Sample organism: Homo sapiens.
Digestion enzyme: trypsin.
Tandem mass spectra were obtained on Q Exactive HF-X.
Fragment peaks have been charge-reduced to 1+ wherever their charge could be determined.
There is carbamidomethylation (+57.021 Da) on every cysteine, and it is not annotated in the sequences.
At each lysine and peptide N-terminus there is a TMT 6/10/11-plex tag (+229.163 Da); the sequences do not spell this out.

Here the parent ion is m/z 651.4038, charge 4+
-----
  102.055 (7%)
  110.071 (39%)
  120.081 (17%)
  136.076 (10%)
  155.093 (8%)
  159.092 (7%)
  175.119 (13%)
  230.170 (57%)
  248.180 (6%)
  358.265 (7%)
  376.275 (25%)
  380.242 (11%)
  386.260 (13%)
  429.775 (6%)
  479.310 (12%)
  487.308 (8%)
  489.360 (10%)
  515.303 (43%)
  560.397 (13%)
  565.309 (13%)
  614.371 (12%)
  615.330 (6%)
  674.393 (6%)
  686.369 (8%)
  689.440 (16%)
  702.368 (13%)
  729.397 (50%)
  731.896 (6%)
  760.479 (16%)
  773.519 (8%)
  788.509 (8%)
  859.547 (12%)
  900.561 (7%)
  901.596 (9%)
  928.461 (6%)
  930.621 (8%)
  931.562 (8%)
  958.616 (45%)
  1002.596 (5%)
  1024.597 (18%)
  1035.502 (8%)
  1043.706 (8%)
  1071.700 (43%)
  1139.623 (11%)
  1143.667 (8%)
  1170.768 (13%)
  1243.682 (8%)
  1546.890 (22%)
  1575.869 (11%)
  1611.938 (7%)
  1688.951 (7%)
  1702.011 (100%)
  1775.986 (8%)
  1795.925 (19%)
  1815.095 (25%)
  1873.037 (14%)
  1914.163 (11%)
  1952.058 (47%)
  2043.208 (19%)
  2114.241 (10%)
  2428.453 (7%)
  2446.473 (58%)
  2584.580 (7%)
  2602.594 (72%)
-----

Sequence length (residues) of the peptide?
It contains 15 residues.

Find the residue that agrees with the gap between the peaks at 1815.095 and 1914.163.
The gap is 99.068, which matches valine (V), residue mass 99.068.

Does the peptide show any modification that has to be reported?
No, none.

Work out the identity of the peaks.
376.28 (y1), 489.36 (y2), 560.40 (y3), 689.44 (y4), 788.51 (y5), 901.60 (y6), 931.56 (b4), 1002.60 (b5), 1702.01 (b9), 1815.10 (b10), 1914.16 (b11), 2043.21 (b12), 2114.24 (b13), 358.27 (y1-H2O), 2602.59 (parent), 102.06 (Imm-E), 230.17 (tag ion)

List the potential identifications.
SKQEALKNDLVEALK, 99%

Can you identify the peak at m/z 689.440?
At m/z 689.440: y4, corresponding to the last 4 residues (EALK), charge 1+.

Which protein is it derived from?
F-actin-capping protein subunit beta (CAPZB, P47756), residues 253 to 267.